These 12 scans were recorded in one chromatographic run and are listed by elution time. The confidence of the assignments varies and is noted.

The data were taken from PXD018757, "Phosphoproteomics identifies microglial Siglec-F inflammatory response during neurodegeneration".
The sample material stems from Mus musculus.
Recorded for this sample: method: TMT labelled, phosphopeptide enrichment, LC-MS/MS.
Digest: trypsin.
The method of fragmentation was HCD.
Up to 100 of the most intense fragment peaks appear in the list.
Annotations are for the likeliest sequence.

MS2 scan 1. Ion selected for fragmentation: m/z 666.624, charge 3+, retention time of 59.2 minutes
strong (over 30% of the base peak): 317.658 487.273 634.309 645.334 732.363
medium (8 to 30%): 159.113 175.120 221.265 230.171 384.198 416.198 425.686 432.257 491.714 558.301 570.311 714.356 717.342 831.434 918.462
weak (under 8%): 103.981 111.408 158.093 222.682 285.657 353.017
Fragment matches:
158.093 y1-NH3
175.120 y1
230.171 tag ion
432.257 y4
487.273 b2
558.301 y6-H3PO4
570.311 b3-CH4SO
634.309 b3
645.334 y7-H3PO4
717.342 b4-CH4SO
732.363 y8-H3PO4
831.434 y9-H3PO4
918.462 y10-H3PO4
Likeliest peptide: [TMT6plex]-EQM[Oxidation]M[Oxidation]NSSVSSGS[Phospho]GSLR [0.85]; or [TMT6plex]-EQM[Oxidation]M[Oxidation]NSSVSS[Phospho]GSGSLR [0.05]; or [TMT6plex]-EQM[Oxidation]M[Oxidation]NSSVSSGSGS[Phospho]LR [0.05]
PTMs: a TMT 6/10/11-plex tag on the N-terminus, oxidation on M3, oxidation on M4 and phosphorylation on S12; Protein's organism: Mus musculus; Order taken from the database: E1-Q2, M4-S12, G13-L15

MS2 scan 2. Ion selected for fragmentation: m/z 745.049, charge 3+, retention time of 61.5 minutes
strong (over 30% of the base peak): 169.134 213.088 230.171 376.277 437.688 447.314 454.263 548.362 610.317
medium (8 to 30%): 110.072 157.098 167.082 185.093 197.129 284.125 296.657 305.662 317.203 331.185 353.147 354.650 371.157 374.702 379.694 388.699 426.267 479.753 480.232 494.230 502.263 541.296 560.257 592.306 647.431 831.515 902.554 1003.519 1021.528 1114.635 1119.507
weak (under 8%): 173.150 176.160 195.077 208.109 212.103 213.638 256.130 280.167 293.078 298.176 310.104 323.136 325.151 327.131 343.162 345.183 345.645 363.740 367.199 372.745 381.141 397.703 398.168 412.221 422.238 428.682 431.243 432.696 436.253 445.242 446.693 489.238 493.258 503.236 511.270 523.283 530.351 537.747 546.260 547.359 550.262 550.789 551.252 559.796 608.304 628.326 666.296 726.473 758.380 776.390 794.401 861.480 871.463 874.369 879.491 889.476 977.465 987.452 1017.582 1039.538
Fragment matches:
110.072 H immonium
157.098 internal-PS-CO
167.082 internal-PS-H2O
169.134 internal-PV-CO
185.093 internal-PS
197.129 internal-PV
212.103 internal-NP
213.088 internal-PD
230.171 tag ion
256.130 internal-ASP
280.167 internal-PSL-H2O
284.125 internal-PDA
298.176 internal-PSL
305.662 b4-H3PO4 2+
317.203 b1
327.131 internal-NPD
345.645 b4-H2O 2+
354.650 b4 2+
363.740 y5-H2O 2+
371.157 internal-PDAS
372.745 y5 2+
376.277 y1
397.703 b6-H3PO4 2+
398.168 internal-NPDA
412.221 internal-PSLN
426.267 a2
436.253 b2-H2O
437.688 b6-H2O 2+
446.693 b6 2+
447.314 y2
454.263 b2
494.230 b7-H2O 2+
503.236 b7 2+
511.270 b8-H3PO4 2+
523.283 b3-H2O
530.351 y3-H2O
541.296 b3
548.362 y3
551.252 b8-H2O 2+
559.796 b9-H3PO4 2+
560.257 b8 2+
610.317 b4-H3PO4
647.431 y4
666.296 b10 2+
726.473 y5-H2O
794.401 b6-H3PO4
831.515 y6
874.369 b6-H2O
902.554 y7
987.452 b7-H2O
1017.582 y8
1021.528 b8-H3PO4
1114.635 y9
1119.507 b8
Likeliest peptide: [TMT6plex]-SHSS[Phospho]PSLNPDASPVTAK[TMT6plex] [0.95]
PTMs: a TMT 6/10/11-plex tag on the N-terminus, phosphorylation on S4 and a TMT 6/10/11-plex tag on K17; Protein's organism: Mus musculus; Order taken from the database: P5-S6

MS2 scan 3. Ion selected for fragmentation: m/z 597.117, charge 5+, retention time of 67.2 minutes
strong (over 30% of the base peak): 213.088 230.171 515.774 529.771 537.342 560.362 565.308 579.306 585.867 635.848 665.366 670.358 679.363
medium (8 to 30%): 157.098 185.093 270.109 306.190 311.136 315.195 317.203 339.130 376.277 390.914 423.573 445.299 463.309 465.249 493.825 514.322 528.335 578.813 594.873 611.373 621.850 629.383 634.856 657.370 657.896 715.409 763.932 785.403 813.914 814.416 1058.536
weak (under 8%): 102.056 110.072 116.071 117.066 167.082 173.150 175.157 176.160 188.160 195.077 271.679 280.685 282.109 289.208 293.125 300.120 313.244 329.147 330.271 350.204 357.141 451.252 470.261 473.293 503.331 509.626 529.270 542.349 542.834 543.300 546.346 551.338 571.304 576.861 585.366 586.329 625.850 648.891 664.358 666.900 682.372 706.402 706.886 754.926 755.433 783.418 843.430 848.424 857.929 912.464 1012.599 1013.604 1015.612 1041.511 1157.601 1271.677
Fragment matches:
102.056 E immonium
157.098 internal-SP-CO
167.082 internal-SP-H2O
185.093 internal-SP
213.088 internal-PD
230.171 tag ion
270.109 internal-PDG
271.679 y3-H2O 2+
280.685 y3 2+
282.109 internal-SPD-H2O
289.208 a1
300.120 internal-SPD
315.195 y4-H3PO4 2+
317.203 b1
329.147 internal-GSPS
350.204 b4 2+
357.141 internal-SPDG
376.277 y1
423.573 y7 3+
445.299 y2-H2O
463.309 y2
465.249 b6 2+
493.825 y5-H3PO4 2+
529.771 b7 2+
537.342 y6-H3PO4 2+
542.349 y3-H2O
543.300 b3
560.362 y3
579.306 b8 2+
585.867 y7-H3PO4 2+
586.329 y6 2+
625.850 y7-H2O 2+
629.383 y4-H3PO4
634.856 y7 2+
635.848 b9 2+
657.896 y9-H3PO4 2+
670.358 b10-H2O 2+
679.363 b10 2+
682.372 b4-NH3
706.886 y9 2+
715.409 y10-H3PO4 2+
763.932 y11-H3PO4 2+
783.418 b5-NH3
785.403 b12 2+
813.914 b13 2+
814.416 b13 2+ M+1
848.424 b14-H2O 2+
912.464 b6-NH3
1041.511 b7-NH3
1058.536 b7
1157.601 b8
Likeliest peptide: [TMT6plex]-SPERTEEVLSPDGSPSK[TMT6plex]S[Phospho]PSK[TMT6plex] [0.99]
PTMs: a TMT 6/10/11-plex tag on the N-terminus, a TMT 6/10/11-plex tag on K17, phosphorylation on S18 and a TMT 6/10/11-plex tag on K21; Protein's organism: Mus musculus; Order taken from the database: P2-E3, T5-E6, P11-D12, S16-S18

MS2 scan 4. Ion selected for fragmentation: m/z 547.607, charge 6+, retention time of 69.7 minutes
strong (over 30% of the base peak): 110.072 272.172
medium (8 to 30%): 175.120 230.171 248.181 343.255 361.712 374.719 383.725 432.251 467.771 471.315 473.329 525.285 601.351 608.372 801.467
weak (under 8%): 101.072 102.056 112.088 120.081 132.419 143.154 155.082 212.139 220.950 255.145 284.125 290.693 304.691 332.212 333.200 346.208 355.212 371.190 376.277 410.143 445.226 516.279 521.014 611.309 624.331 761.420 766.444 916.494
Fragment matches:
101.072 Q immonium
110.072 H immonium
112.088 R-NH3 immonium
155.082 internal-GP
175.120 y1
230.171 tag ion
255.145 y2-NH3
272.172 y2
284.125 internal-PAD
304.691 b3 2+
343.255 b1
346.208 b4-H2O 2+
355.212 b4 2+
374.719 b5-H2O 2+
383.725 b5 2+
432.251 b6 2+
467.771 b7 2+
471.315 b2
516.279 b8-H2O 2+
525.285 b8 2+
601.351 internal-QK[TMT6plex]D
608.372 b3
611.309 b10 2+
766.444 b5
Likeliest peptide: [TMT6plex]-LQHTGPADDGATRS[Phospho]PSIDS[Phospho]IQK[TMT6plex]DPR [0.30]; or [TMT6plex]-LQHTGPADDGATRS[Phospho]PS[Phospho]IDSIQK[TMT6plex]DPR [0.25]; or [TMT6plex]-LQHTGPADDGAT[Phospho]RS[Phospho]PSIDSIQK[TMT6plex]DPR [0.15]; or [TMT6plex]-LQHTGPADDGATRSPS[Phospho]IDS[Phospho]IQK[TMT6plex]DPR [0.05]

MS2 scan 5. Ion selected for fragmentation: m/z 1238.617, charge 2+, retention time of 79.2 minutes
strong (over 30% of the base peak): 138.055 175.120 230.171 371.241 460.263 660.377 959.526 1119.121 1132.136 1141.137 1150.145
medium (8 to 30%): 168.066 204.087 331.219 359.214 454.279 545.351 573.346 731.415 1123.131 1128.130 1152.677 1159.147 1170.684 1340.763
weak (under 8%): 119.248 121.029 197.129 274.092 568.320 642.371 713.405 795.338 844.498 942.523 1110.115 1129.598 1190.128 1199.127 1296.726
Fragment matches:
175.120 y1
197.129 internal-PV
230.171 tag ion
331.219 a1
359.214 b1
371.241 y3
454.279 y4-H3PO4
460.263 b2
545.351 a3
568.320 y5-H3PO4
573.346 b3
642.371 b4-H2O
660.377 b4
713.405 b5-H2O
731.415 b5
795.338 y6
844.498 b6
959.526 b7
1129.598 b9-H3PO4
Likeliest peptide: [TMT6plex]-ETISAIDTS[Phospho]PK[TMT6plex]ENT[Phospho]PVR [0.85]; or [TMT6plex]-ETISAIDT[Phospho]SPK[TMT6plex]ENT[Phospho]PVR [0.15]
PTMs: a TMT 6/10/11-plex tag on the N-terminus, phosphorylation on S9, a TMT 6/10/11-plex tag on K11 and phosphorylation on T14; Protein's organism: Mus musculus; Order taken from the database: T8-K11, E12-T14, P15-V16

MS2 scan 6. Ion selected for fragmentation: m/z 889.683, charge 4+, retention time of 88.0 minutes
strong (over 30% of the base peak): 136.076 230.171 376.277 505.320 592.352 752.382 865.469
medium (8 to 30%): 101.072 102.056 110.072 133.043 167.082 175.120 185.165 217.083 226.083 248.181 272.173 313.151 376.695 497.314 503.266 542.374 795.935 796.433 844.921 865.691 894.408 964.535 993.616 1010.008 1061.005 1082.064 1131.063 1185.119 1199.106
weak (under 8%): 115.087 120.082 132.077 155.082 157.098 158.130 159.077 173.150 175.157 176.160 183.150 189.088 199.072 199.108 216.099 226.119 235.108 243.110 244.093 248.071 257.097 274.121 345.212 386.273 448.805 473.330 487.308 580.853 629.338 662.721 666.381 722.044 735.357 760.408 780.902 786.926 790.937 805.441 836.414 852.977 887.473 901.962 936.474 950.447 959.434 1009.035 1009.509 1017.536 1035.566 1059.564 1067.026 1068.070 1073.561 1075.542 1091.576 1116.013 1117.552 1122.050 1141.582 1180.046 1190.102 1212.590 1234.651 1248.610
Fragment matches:
101.072 Q immonium
102.056 E immonium
133.043 C(cam) immonium
136.076 Y immonium
189.088 internal-SE-CO
199.072 internal-SE-H2O
216.099 internal-SQ
217.083 internal-SE
226.083 internal-EN-H2O
230.171 tag ion
235.108 internal-YA
243.110 internal-NQ
244.093 internal-EN
248.071 internal-C[Carbamidomethyl]S
274.121 internal-IC[Carbamidomethyl]
376.277 y1
376.695 y4 2+
386.273 b1
487.308 y2-H2O
497.314 b7-H3PO4 2+
505.320 y2
542.374 b2
592.352 y3
629.338 b9-H3PO4 2+
735.357 y4-NH3
752.382 y4
844.921 b13-H3PO4 2+
865.469 y5
950.447 b14 2+
964.535 y6
993.616 b7-H3PO4
1009.509 b16-H3PO4 2+
1010.008 b16-H3PO4 2+ M+1
1035.566 y7
Likeliest peptide: [TMT6plex]-RRPVSVS[Phospho]PS[Phospho]SSQEISENQYAVIC[Carbamidomethyl]SEK[TMT6plex] [0.70]; or [TMT6plex]-RRPVS[Phospho]VSPS[Phospho]SSQEISENQYAVIC[Carbamidomethyl]SEK[TMT6plex] [0.10]; or [TMT6plex]-RRPVSVS[Phospho]PSS[Phospho]SQEISENQYAVIC[Carbamidomethyl]SEK[TMT6plex] [0.10]; or [TMT6plex]-RRPVSVS[Phospho]PSSS[Phospho]QEISENQYAVIC[Carbamidomethyl]SEK[TMT6plex] [0.05]
Protein's organism: Mus musculus

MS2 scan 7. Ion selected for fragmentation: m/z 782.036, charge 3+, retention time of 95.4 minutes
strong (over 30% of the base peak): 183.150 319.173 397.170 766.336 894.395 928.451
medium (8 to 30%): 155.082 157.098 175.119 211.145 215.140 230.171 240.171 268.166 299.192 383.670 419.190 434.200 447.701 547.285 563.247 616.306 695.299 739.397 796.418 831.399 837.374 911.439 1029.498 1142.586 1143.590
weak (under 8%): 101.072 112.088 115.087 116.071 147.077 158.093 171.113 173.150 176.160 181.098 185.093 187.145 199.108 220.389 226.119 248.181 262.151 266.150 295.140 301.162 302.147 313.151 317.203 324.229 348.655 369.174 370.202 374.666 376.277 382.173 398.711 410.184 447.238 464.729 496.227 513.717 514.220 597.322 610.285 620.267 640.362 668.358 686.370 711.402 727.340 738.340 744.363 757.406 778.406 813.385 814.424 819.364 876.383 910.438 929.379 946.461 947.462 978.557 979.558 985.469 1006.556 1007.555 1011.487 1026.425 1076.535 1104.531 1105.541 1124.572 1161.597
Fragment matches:
101.072 Q immonium
112.088 R-NH3 immonium
155.082 internal-GP
157.098 internal-PS-CO
158.093 y1-NH3
171.113 internal-TP-CO
175.119 y1
181.098 internal-TP-H2O
183.150 internal-PL-CO
185.093 internal-PS
187.145 internal-LT-CO
199.108 internal-TP
211.145 internal-PL
215.140 internal-LT
226.119 internal-AGP
230.171 tag ion
262.151 y2
268.166 internal-GPL
295.140 internal-PSQ-H2O
301.162 y3-H2O
302.147 y3-NH3
313.151 internal-PSQ
319.173 y3
324.229 internal-PLL
369.174 a1
397.170 b1
434.200 y4
464.729 y9-H3PO4 2+
513.717 y9 2+
514.220 y9 2+ M+1
547.285 y5
563.247 b3-H2O
597.322 b5-H3PO4
616.306 y6-H3PO4
620.267 b4-H2O
668.358 b6-H3PO4
695.299 b5
738.340 a6
739.397 b7-H3PO4
744.363 y7-H3PO4
766.336 b6
796.418 b8-H3PO4
819.364 b7-H2O
831.399 y8-H3PO4
837.374 b7
876.383 b8-H2O
894.395 b8
928.451 y9-H3PO4
929.379 y8
1006.556 b10-H3PO4
1007.555 b10-H3PO4 M+1
1026.425 y9
1029.498 y10-H3PO4
1076.535 a10
1104.531 b10
1105.541 b10 M+1
1142.586 y11-H3PO4
1143.590 y11-H3PO4 M+1
Likeliest peptide: [TMT6plex]-S[Phospho]PSGGAAGPLLTPSQS[Phospho]LDGSR [0.98]
PTMs: a TMT 6/10/11-plex tag on the N-terminus, phosphorylation on S1 and phosphorylation on S16; Protein's organism: Mus musculus; Order taken from the database: P2-G5, P9-L10, L11-T12, S14-S16

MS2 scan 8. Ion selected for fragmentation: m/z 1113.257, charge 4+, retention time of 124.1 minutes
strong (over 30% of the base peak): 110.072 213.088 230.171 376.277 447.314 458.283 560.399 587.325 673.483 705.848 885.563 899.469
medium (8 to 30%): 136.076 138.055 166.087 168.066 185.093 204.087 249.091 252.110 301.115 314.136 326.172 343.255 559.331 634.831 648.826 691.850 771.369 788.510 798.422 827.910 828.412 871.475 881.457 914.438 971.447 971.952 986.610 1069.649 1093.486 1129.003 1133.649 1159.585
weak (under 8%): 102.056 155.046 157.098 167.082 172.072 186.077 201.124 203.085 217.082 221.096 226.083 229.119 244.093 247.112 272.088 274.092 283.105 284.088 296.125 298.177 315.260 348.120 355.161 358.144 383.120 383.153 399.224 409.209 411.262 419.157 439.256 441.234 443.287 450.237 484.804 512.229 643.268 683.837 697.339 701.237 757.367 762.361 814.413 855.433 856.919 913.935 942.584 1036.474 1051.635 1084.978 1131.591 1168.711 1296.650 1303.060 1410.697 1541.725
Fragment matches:
102.056 E immonium
110.072 H immonium
136.076 Y immonium
172.072 internal-GN
185.093 internal-PD-CO
201.124 internal-EV-CO
213.088 internal-PD
217.082 internal-SE
221.096 internal-M[Oxidation]T-CO
226.083 internal-NE-H2O
229.119 internal-EV
230.171 tag ion
244.093 internal-NE
247.112 internal-VM[Oxidation]
249.091 internal-M[Oxidation]T
252.110 internal-HN
283.105 internal-EGN-H2O
296.125 internal-TPD-H2O
301.115 internal-EGN
314.136 internal-TPD
315.260 a1
326.172 internal-PDI
343.255 b1
376.277 y1
383.153 internal-HNM
439.256 internal-PDIL
443.287 y6 2+
447.314 y2
458.283 b2
484.804 y7-H2O 2+
512.229 internal-PYHN
559.331 a3
560.399 y3
587.325 b3
643.268 internal-PYHNM
648.826 b9 2+
673.483 y4
697.339 b10-NH3 2+
705.848 b10 2+
762.361 b11-H2O 2+
771.369 b11 2+
788.510 y5
798.422 b5
827.910 b12 2+
828.412 b12 2+ M+1
871.475 a6
881.457 b6-H2O
885.563 y6
899.469 b6
913.935 b14 2+
914.438 b14 2+ M+1
971.447 b15 2+
971.952 b15 2+ M+1
986.610 y7
1069.649 y8-CH4SO
1084.978 b17-NH3 2+
1093.486 b17 2+
1129.003 b18 2+
1131.591 a8
1133.649 y8
1159.585 b8
1168.711 y9-CH4SO
1296.650 b9
1410.697 b10
1541.725 b11
Likeliest peptide: [TMT6plex]-IDEPNTPYHNMIGDDEDAY[Phospho]SDSEGNEVM[Oxidation]TPDILAK[TMT6plex] [0.45]; or [TMT6plex]-IDEPNTPYHNMIGDDEDAYSDS[Phospho]EGNEVM[Oxidation]TPDILAK[TMT6plex] [0.25]; or [TMT6plex]-IDEPNTPYHNMIGDDEDAYS[Phospho]DSEGNEVM[Oxidation]TPDILAK[TMT6plex] [0.25]

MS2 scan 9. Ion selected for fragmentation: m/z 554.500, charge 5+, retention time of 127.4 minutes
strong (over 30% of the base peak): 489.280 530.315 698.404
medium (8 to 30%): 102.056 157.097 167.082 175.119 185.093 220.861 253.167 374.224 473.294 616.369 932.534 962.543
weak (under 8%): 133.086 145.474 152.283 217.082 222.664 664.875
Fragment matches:
102.056 E immonium
157.097 internal-VG
167.082 internal-PS-H2O
175.119 y1
185.093 internal-PS
217.082 internal-SE
374.224 b2
473.294 b3
489.280 y4
530.315 b4
616.369 y11-H3PO4 2+
698.404 b6
962.543 y9-H3PO4
Likeliest peptide: [TMT6plex]-GSVGPAPSLSELDLRPPS[Phospho]PINLSR [0.85]
PTMs: a TMT 6/10/11-plex tag on the N-terminus and phosphorylation on S18; Protein's organism: Mus musculus; Order taken from the database: G1-S2, P5-A6, P7-I20, N21-S23

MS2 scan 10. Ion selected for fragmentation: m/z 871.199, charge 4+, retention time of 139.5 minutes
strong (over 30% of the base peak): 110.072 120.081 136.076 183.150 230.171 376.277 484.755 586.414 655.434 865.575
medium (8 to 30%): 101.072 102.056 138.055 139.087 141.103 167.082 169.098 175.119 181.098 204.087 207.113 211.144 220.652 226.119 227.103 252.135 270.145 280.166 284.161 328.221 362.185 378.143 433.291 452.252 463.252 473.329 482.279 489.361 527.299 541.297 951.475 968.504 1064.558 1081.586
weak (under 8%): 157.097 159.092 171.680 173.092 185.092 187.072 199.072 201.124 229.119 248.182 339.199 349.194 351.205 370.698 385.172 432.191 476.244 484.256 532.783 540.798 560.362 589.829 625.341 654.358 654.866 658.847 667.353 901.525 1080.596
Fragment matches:
102.056 E immonium
110.072 H immonium
120.081 F immonium
230.171 tag ion
252.135 internal-PAT-H2O
270.145 internal-PAT
328.221 y4-H3PO4 2+
376.277 y1
378.143 internal-PLS[Phospho]
433.291 y6-H3PO4 2+
482.279 y6 2+
484.256 b6 2+
489.361 y2
540.798 b7 2+
541.297 internal-PATVTA
586.414 y3
655.434 y4-H3PO4
865.575 y6-H3PO4
968.504 y16-H3PO4 2+
1080.596 b7
Likeliest peptide: [Acetyl]-HK[TMT6plex]SDVEIPATVTAFSFEDDSAPLS[Phospho]PLK[TMT6plex] [0.90]
PTMs: acetylation on the N-terminus, a TMT 6/10/11-plex tag on K2, phosphorylation on S24 and a TMT 6/10/11-plex tag on K27; Protein's organism: Mus musculus; Order taken from the database: H1-E6, P8-A21, P22-S24

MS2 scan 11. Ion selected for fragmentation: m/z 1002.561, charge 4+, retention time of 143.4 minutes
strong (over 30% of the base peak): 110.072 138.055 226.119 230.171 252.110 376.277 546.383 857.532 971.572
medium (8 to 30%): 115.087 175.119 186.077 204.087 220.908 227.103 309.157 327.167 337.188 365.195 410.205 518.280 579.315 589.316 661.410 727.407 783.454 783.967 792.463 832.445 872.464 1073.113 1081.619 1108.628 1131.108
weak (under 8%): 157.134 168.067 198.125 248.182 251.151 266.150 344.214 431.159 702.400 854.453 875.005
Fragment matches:
110.072 H immonium
198.125 internal-PQ-CO
226.119 internal-PQ
227.103 internal-EP
230.171 tag ion
251.151 internal-IH
252.110 internal-HN
266.150 internal-PPA
309.157 internal-PQT-H2O
327.167 internal-PQT
337.188 internal-PPAA
344.214 b1
365.195 internal-IHN
376.277 y1
518.280 b3
546.383 y3
579.315 internal-PPAALE
589.316 b4
661.410 y4
702.400 b5
792.463 b12-H3PO4 2+
832.445 b12-H2O 2+
857.532 y6
872.464 b7-H3PO4
971.572 y7
1081.619 b18-H3PO4 2+
1108.628 y8
Likeliest peptide: [TMT6plex]-NSSAITS[Phospho]PK[TMT6plex]GSLPPAALEPQTTVIHNPVDGIK[TMT6plex] [0.55]; or [TMT6plex]-NSSAIT[Phospho]SPK[TMT6plex]GSLPPAALEPQTTVIHNPVDGIK[TMT6plex] [0.30]
Protein's organism: Mus musculus

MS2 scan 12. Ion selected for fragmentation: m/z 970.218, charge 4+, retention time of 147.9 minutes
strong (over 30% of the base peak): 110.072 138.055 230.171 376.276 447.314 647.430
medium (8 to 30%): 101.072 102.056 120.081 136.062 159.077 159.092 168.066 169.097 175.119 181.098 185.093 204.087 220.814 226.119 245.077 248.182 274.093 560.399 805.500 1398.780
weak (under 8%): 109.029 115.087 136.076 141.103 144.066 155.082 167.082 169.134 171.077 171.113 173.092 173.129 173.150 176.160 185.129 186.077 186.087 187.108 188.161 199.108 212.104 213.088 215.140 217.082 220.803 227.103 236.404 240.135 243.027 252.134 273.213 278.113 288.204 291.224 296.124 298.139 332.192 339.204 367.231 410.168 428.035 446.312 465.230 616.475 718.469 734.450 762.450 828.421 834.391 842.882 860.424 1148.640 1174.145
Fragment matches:
101.072 Q immonium
102.056 E immonium
110.072 H immonium
230.171 tag ion
332.192 b4-H3PO4 2+
339.204 internal-PQL
367.231 b1
376.276 y1
447.314 y2
465.230 b6-H2O 2+
560.399 y3
647.430 y4
718.469 y5
762.450 b5-H3PO4
805.500 y6
828.421 b14-H3PO4 2+
860.424 b5
1148.640 y9
Likeliest peptide: [TMT6plex]-HLS[Phospho]NVSSTGSIDM[Oxidation]VDS[Phospho]PQLATLADEVSASLAK[TMT6plex] [0.45]; or [TMT6plex]-HLS[Phospho]NVS[Phospho]STGSIDM[Oxidation]VDSPQLATLADEVSASLAK[TMT6plex] [0.25]; or [TMT6plex]-HLS[Phospho]NVSSTGSIDM[Oxidation]VDSPQLAT[Phospho]LADEVSASLAK[TMT6plex] [0.05]; or [TMT6plex]-HLS[Phospho]NVSS[Phospho]TGSIDM[Oxidation]VDSPQLATLADEVSASLAK[TMT6plex] [0.05]